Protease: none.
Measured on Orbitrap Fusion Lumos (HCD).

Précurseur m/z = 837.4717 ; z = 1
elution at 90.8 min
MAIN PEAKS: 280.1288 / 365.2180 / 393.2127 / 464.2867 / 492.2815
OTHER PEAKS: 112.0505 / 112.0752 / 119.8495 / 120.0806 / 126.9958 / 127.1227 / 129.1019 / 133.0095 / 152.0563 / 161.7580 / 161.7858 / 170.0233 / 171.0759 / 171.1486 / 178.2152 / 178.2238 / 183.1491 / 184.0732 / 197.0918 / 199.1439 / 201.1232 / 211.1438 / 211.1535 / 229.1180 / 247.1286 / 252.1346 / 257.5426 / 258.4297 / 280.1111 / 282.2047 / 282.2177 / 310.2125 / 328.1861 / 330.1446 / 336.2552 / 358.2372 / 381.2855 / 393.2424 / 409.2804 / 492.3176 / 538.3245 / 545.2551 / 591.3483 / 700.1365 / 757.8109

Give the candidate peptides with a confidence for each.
{"[Gln->pyro-Glu]-QAPLVVEV": "fairly confident, 95%"}

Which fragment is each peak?
  171.1486 int(VV-CO)
  183.1491 int(PL-CO)
  199.1439 int(VV)
  211.1438 int(PL)
  229.1180 y2-H2O
  247.1286 y2
  252.1346 a3
  280.1288 b3
  310.2125 int(PLV)
  328.1861 y3-H2O
  365.2180 a4
  393.2127 b4
  409.2804 int(PLVV)
  464.2867 a5
  492.2815 b5
  538.3245 int(PLVVE)
  591.3483 b6

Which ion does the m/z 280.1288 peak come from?
The m/z 280.1288 peak is b3, meaning the first 3 residues (QAP), charge 1+.

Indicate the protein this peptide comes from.
Basement membrane-specific heparan sulfate proteoglycan core protein (HSPG2, P98160), residues 1674 to 1681.

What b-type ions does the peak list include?
b3, b4, b5 and b6.